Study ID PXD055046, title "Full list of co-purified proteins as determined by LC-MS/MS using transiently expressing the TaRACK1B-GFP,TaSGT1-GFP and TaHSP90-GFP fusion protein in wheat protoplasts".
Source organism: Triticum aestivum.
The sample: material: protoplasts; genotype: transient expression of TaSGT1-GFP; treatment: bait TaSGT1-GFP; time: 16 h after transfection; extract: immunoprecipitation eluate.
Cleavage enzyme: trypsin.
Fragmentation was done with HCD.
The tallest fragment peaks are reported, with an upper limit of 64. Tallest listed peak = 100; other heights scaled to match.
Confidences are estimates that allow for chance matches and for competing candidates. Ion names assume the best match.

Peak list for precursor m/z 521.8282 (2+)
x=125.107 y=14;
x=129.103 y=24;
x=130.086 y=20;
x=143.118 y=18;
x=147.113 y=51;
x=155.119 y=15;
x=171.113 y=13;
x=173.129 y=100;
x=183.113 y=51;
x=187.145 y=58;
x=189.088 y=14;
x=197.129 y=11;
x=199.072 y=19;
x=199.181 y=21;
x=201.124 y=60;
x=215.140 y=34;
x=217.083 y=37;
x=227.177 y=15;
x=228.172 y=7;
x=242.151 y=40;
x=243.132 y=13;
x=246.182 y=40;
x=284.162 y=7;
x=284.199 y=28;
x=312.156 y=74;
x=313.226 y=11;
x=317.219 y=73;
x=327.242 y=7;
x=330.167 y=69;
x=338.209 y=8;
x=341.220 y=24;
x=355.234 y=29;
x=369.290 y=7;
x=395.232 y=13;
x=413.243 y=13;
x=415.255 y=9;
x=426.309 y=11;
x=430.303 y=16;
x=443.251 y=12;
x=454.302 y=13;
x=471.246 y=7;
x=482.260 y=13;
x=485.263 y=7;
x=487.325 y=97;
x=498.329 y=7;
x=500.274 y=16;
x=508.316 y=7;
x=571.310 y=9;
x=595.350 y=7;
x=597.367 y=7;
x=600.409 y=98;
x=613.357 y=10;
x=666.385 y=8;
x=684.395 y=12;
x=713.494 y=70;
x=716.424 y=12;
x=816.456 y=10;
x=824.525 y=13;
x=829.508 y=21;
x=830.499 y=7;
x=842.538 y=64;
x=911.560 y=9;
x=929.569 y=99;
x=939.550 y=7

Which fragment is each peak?
147.113 -> y1 | 246.182 -> y2 | 317.219 -> y3 | 430.303 -> y4 | 487.325 -> y5 | 600.409 -> y6 | 713.494 -> y7 | 842.538 -> y8 | 929.569 -> y9 | 201.124 -> b2 | 330.167 -> b3 | 443.251 -> b4 | 613.357 -> b6 | 129.103 -> y1-H2O | 130.086 -> y1-NH3 | 228.172 -> y2-H2O | 824.525 -> y8-H2O | 911.560 -> y9-H2O | 183.113 -> b2-H2O | 312.156 -> b3-H2O | 595.350 -> b6-H2O | 173.129 -> a2 | 415.255 -> a4 | 143.118 -> int LG-CO | 171.113 -> int LG | 189.088 -> int SE-CO | 199.072 -> int SE-H2O | 199.181 -> int LL-CO | 215.140 -> int EL-CO | 217.083 -> int SE | 227.177 -> int LL | 242.151 -> int GIA | 243.132 -> int EL | 284.199 -> int LLG | 341.220 -> int GIAV | 355.234 -> int LGIA | 413.243 -> int ELLG

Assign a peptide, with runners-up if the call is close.
LSELLGIAVK
Confidence: 0.99